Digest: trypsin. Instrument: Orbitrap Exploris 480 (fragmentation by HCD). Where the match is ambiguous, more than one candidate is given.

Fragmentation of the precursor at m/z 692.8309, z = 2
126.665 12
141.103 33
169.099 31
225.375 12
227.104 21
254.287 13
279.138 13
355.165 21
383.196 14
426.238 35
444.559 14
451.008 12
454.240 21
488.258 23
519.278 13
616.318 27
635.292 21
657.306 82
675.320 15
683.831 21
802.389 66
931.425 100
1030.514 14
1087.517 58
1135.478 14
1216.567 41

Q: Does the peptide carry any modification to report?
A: No, there is none to report.

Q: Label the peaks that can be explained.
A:
mz,ion
488.258,y(5)
616.318,y(6) +Q
802.389,y(8) +GE
931.425,y(9) +E
1087.517,y(11) +GV
1216.567,y(12) +E
657.306,y(13)^2+ +P
169.099,b(2) +AP
355.165,b(4) +EG
141.103,a(2)
683.831,p-H2O^2+
227.104,PE internal
383.196,PEGV internal

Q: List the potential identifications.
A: {"APEGVEGEQGQARG": "very strong"}

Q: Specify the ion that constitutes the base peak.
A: Assignment for m/z 931.425: y(9), i.e. the last 9 residues (EGEQGQARG), charge 1+.

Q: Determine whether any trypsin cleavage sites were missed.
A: 1 missed, following R13.